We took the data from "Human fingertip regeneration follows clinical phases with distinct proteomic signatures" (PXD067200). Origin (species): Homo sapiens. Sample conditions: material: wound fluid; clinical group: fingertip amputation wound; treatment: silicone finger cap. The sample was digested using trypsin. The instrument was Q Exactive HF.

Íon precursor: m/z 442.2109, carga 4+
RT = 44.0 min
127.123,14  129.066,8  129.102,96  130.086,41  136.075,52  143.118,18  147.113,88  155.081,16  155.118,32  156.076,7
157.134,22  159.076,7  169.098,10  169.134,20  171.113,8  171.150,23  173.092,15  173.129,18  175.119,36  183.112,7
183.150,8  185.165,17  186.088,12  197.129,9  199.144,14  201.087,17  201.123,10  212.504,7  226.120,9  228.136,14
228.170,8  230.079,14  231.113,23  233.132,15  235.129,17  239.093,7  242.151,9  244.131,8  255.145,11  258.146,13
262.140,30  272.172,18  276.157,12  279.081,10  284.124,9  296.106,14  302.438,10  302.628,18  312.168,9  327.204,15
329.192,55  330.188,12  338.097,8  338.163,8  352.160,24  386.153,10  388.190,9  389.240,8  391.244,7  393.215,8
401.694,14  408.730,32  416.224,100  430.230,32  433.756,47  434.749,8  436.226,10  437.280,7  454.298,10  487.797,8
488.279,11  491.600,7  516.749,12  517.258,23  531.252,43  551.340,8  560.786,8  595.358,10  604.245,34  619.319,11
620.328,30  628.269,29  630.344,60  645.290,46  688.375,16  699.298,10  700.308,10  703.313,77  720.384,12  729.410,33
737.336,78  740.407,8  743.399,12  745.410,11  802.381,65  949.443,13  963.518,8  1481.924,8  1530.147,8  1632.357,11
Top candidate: HEHAEVVFTANDSGPR
Confidence: secure
Modified residues: none
Molecular formula: C75H112N24O26
Theoretical neutral mass: 1764.8180 Da
Precursor error: -2.0 ppm
Matched intensity: 30%
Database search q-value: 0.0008
Termini: one end was not made by the enzyme
Fragment matches: 175.119 (y1), 272.172 (y2), 329.192 (y3), 416.224 (y4), 531.252 (y5), 645.290 (y6), 604.245 (b5), 302.628 (b5++), 703.313 (b6), 352.160 (b6++), 802.381 (b7), 401.694 (b7++), 949.443 (b8), 255.145 (y2-NH3), 312.168 (y3-NH3), 628.269 (y6-NH3), 699.298 (y7-NH3), 386.153 (b3-H2O), 516.749 (b9-H2O++)